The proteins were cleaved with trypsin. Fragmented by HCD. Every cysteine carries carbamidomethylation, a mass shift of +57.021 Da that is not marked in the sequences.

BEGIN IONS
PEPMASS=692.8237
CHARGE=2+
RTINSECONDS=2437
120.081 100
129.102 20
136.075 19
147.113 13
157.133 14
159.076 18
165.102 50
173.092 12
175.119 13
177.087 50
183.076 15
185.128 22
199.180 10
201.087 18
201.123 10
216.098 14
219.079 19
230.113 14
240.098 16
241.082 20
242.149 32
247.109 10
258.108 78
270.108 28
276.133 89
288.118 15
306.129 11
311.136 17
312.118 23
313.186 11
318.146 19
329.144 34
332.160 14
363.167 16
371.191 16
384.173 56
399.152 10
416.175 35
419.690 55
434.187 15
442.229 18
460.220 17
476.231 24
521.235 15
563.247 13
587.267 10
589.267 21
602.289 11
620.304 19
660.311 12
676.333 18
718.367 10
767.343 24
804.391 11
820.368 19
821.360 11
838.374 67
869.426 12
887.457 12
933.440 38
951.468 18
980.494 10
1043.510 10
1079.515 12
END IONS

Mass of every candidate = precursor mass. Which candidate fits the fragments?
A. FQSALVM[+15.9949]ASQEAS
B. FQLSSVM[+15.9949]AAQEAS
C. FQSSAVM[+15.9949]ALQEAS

C; FQSSAVM[+15.9949]ALQEAS.

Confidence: 99%
Matched peaks: imm F at 120.081, b(2) at 276.133, b(8) at 838.374, y(2) at 177.087, b(9)-H2O at 933.440, y(4)-H2O at 416.175, int. QEA at 329.144, b(7) at 767.343, b(8)-H2O at 820.368, int. AVM[+15.9949] at 318.146, b(6) at 620.304, int. ALQE at 442.229, y(2)-H2O at 159.076, b(9) at 951.468, int. M[+15.9949]ALQ at 460.220, int. QEA-H2O at 311.136, int. LQE at 371.191, b(3) at 363.167, y(3)-H2O at 288.118, b(5) at 521.235, y(4) at 434.187, b(9)-CH4SO at 887.457, b(10) at 1079.515, int. ALQ at 313.186, b(6)-H2O at 602.289, y(3) at 306.129